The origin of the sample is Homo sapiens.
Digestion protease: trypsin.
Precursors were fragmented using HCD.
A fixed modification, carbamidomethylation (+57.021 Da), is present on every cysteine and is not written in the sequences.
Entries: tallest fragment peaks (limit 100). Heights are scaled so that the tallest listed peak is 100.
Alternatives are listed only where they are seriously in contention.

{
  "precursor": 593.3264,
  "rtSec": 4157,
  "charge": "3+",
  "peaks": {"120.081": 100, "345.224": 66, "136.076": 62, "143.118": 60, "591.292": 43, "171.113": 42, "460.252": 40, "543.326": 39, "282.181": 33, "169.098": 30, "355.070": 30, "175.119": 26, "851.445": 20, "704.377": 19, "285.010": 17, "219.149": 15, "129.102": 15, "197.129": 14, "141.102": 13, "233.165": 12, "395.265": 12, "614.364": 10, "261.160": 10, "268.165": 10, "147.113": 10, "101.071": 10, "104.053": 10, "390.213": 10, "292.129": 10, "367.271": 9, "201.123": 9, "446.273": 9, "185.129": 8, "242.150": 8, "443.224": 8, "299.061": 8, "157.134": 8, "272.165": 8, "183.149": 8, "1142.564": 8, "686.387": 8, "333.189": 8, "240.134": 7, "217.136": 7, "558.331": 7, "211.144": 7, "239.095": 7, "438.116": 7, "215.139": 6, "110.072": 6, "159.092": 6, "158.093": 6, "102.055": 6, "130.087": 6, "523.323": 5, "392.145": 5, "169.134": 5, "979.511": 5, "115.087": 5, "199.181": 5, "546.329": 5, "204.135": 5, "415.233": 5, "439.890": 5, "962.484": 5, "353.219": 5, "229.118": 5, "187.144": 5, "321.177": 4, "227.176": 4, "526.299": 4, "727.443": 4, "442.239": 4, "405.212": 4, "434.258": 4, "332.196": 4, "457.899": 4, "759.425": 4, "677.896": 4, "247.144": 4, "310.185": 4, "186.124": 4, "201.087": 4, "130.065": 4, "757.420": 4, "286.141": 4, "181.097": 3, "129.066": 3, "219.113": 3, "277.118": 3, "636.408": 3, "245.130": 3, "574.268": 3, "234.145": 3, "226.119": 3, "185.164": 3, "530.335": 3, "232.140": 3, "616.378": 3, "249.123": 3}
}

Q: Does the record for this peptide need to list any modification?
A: Yes, as follows: deamidation on N13.

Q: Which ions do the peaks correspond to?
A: 101.071: imm Q, 104.053: imm M, 120.081: imm F, 136.076: imm Y, 141.102: internal-AP-28, 143.118: a2, 157.134: internal-LA-28, 158.093: y1-17, 169.098: internal-AP, 171.113: b2, 175.119: y1, 185.129: internal-LA, 199.181: internal-LL-28, 217.136: internal-LM-28, 227.176: internal-LL, 233.165: internal-FL-28, 240.134: internal-APA, 242.150: b3, 245.130: internal-LM, 261.160: internal-FL, 282.181: internal-LAP, 286.141: internal-N[Deamidated]GI, 292.129: internal-YQ, 345.224: y3, 353.219: internal-LAPA, 395.265: internal-PALL, 405.212: internal-LYQ, 442.239: y4-18, 443.224: y4-17, 460.252: y4, 523.323: b6, 558.331: internal-PALLY, 574.268: y5-17, 591.292: y5, 636.408: b7, 686.387: internal-PALLYQ, 704.377: y6, 851.445: y7, 962.484: y8-17, 979.511: y8, 1142.564: y9

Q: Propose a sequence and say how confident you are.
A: GLAPALLYQFLMN[Deamidated]GIR
Certainty: firm, 99%
Close rivals: nothing close